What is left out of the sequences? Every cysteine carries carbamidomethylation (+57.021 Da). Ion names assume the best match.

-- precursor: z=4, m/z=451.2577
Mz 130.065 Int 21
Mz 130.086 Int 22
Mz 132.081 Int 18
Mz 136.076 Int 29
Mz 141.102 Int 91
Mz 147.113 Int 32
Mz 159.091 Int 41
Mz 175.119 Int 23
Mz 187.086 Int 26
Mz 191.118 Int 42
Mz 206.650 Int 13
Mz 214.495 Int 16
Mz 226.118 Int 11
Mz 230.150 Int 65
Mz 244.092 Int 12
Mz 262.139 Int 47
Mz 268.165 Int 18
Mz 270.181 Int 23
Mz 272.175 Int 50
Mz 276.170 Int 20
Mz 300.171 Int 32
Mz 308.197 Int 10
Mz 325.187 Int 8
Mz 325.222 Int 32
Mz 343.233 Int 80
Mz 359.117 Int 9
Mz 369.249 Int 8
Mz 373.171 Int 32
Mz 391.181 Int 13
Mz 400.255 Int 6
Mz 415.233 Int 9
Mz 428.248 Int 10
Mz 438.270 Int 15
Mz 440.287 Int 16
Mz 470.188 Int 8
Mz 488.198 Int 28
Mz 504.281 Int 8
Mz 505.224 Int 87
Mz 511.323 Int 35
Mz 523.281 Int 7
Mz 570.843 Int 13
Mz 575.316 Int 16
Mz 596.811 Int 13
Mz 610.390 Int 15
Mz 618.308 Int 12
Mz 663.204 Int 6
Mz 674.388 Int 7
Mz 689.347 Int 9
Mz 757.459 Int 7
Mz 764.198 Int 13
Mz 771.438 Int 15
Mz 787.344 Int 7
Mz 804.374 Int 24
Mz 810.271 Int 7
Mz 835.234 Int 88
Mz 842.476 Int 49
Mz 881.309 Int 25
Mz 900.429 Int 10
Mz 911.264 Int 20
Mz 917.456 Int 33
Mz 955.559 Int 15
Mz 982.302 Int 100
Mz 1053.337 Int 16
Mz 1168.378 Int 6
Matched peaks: {"147.113": "y1", "262.139": "y2", "391.181": "y3", "505.224": "y4", "618.308": "y5", "689.347": "y6", "804.374": "y7", "917.456": "y8", "523.281": "y9++", "596.811": "y10++", "230.150": "b2", "343.233": "b3", "440.287": "b4", "511.323": "b5", "610.390": "b6", "757.459": "b7", "130.086": "y1-NH3", "373.171": "y3-H2O", "187.086": "y3-H2O++", "488.198": "y4-NH3", "787.344": "y7-NH3", "900.429": "y8-NH3", "842.476": "y15-NH3++", "325.222": "b3-H2O", "244.092": "internal NE", "268.165": "internal PAV", "276.170": "internal FK", "359.117": "internal NEN[Deamidated]", "415.233": "internal PAVF", "428.248": "internal KIDA", "504.281": "internal FKID"}
Candidate sequences:
1. TKIPAVFKIDALNEN[Deamidated]K [0.99]
Molecular formula: C82H136N20O25
Theoretical neutral mass: 1800.9986 Da
Error: +1.7 ppm
Backbone bonds with an ion: 14 of 15
Protein match: Beta-lactoglobulin (LGB, P02754)
Species: Bos taurus
Precursor neutral mass: 1801.002 Da
Order not fixed by the main ion series: T1-K2

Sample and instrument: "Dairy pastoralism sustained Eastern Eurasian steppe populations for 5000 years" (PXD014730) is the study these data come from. Source organism: Homo sapiens. Sample conditions: material: dental calculus; extract: demineralized, SP3 protein extraction. Proteins were cut into peptides with trypsin. The instrument was Q Exactive.